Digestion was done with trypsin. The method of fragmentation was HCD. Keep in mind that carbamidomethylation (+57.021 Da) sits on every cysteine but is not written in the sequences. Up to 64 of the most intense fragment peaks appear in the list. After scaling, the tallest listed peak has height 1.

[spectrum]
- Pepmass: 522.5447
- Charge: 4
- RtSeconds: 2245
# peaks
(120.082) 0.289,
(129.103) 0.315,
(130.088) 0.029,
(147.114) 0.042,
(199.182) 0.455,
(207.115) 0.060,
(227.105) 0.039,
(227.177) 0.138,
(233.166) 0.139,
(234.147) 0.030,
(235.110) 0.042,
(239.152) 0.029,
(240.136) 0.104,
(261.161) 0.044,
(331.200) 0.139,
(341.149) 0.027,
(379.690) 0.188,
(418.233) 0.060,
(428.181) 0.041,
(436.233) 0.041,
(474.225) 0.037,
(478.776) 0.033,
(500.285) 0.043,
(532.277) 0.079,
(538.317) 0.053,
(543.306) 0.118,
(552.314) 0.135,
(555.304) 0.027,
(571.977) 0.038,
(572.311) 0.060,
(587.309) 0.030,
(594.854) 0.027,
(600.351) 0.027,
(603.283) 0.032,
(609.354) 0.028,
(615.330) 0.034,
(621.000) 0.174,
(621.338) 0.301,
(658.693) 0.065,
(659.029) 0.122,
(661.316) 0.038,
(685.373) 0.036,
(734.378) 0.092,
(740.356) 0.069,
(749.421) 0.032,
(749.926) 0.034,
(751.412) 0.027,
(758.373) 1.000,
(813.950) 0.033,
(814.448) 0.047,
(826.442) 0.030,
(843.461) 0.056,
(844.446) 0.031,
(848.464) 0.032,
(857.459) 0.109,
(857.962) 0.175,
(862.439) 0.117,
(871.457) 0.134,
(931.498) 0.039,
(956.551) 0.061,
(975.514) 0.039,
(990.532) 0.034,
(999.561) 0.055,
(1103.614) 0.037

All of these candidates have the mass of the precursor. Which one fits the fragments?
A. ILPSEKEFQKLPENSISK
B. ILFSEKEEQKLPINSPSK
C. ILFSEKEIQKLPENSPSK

Answer: C
Matches (b and y ions) = 6 for A, 13 for B and 20 for C.

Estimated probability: 0.99
Annotation: y1 at 147.114, y2 at 234.147, y3 at 331.200, y4 at 418.233, y5 at 532.277, y6 at 661.316, y7 at 758.373, y7++ at 379.690, y8 at 871.457, y8++ at 436.233, y9 at 999.561, y9++ at 500.285, y12++ at 685.373, y13++ at 749.421, y14++ at 813.950, y15++ at 857.459, y15+++ at 571.977, y16+++ at 621.000, y17+++ at 658.693, b2 at 227.177, y1-H2O at 129.103, y1-NH3 at 130.088, y7-H2O at 740.356, y10-H2O++ at 555.304, y15-H2O++ at 848.464, b5-H2O at 572.311, a2 at 199.182, internal FS-CO at 207.115, internal PE at 227.105, internal LF-CO at 233.166, internal FS at 235.110, internal LF at 261.161, internal PEN at 341.149, internal PENS at 428.181, internal SEKE at 474.225, immonium F at 120.082, y16+++ iso1 at 621.338, y17+++ iso1 at 659.029, y13++ iso1 at 749.926, y14++ iso1 at 814.448, y15++ iso1 at 857.962